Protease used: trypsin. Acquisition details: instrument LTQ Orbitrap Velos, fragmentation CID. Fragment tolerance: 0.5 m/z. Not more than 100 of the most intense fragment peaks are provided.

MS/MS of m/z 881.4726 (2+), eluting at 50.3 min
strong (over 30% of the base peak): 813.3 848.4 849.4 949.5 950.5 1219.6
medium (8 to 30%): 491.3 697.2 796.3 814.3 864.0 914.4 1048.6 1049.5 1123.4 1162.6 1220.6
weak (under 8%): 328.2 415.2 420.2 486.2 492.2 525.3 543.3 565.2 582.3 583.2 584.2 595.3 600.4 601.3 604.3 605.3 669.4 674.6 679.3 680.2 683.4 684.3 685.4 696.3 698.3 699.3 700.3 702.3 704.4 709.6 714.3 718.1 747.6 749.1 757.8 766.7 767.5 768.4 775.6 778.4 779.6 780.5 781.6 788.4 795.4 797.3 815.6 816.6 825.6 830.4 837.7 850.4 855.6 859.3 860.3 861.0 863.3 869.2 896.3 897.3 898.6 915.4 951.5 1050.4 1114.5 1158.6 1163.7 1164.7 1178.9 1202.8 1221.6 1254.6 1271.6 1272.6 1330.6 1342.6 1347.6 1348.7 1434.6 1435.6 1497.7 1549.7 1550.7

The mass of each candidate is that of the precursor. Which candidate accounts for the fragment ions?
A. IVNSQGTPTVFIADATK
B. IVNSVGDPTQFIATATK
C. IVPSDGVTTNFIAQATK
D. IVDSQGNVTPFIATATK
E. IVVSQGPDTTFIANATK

Candidate D: IVDSQGNVTPFIATATK. b and y ion matches: 13 for A, 13 for B, 4 for C, 25 for D and 6 for E.

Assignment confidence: confident, 99%
Labelled peaks: 328.2 = b3 | 420.2 = y4 | 491.3 = y5 | 492.2 = y5 iso1 | 543.3 = b5 | 600.4 = b6 | 604.3 = y6 | 605.3 = y6 iso1 | 696.3 = b7-H2O | 697.2 = b7-NH3 | 698.3 = b7-NH3 iso1 | 714.3 = b7 | 795.4 = b8-H2O | 796.3 = b8-NH3 | 797.3 = b8-NH3 iso1 | 813.3 = b8 | 814.3 = b8 iso1 | 830.4 = y8-H2O | 848.4 = y8 | 849.4 = y8 iso1 | 896.3 = b9-H2O | 897.3 = b9-NH3 | 914.4 = b9 | 915.4 = b9 iso1 | 949.5 = y9 | 950.5 = y9 iso1 | 1048.6 = y10 | 1049.5 = y10 iso1 | 1158.6 = b11 | 1162.6 = y11 | 1163.7 = y11 iso1 | 1219.6 = y12 | 1220.6 = y12 iso1 | 1254.6 = b12-NH3 | 1271.6 = b12 | 1272.6 = b12 iso1 | 1330.6 = y13-NH3 | 1342.6 = b13 | 1347.6 = y13 | 1348.7 = y13 iso1 | 1497.7 = b15-NH3 | 1549.7 = y15 | 1550.7 = y15 iso1